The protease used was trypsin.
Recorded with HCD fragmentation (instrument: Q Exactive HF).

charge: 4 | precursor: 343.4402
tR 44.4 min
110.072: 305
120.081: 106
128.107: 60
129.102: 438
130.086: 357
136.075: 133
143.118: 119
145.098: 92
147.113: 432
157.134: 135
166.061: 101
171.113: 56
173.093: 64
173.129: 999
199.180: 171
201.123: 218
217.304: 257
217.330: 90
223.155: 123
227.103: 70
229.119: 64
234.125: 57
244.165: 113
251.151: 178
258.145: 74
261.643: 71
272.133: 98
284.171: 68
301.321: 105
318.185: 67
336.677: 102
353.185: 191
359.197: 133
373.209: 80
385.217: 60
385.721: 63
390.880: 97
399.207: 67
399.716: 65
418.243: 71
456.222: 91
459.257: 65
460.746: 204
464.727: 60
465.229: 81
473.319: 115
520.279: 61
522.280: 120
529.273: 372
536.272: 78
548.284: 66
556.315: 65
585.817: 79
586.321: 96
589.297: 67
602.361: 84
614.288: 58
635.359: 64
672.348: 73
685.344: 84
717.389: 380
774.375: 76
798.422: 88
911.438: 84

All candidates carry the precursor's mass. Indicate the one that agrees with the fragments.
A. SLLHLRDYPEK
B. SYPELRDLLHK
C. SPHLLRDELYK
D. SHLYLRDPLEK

(A)
The b and y ion matches total 10 for A, 2 for B, 1 for C and 2 for D.

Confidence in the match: 99%
Ions assigned:
immonium H: 110.072
y1-H2O: 129.102
y1-NH3: 130.086
immonium Y: 136.075
y1: 147.113
a2: 173.129
b2: 201.123
int LH-CO: 223.155
int PE: 227.103
int LH: 251.151
y2-H2O: 258.145
int RD: 272.133
y8 3+: 353.185
y3: 373.209
int LRD: 385.217
y9 3+: 390.880
b7 2+: 418.243
y7 2+: 460.746
int HLRD: 522.280
y8 2+: 529.273
y4: 536.272
int LRDY: 548.284
y9 2+: 585.817
y9 2+ 13C: 586.321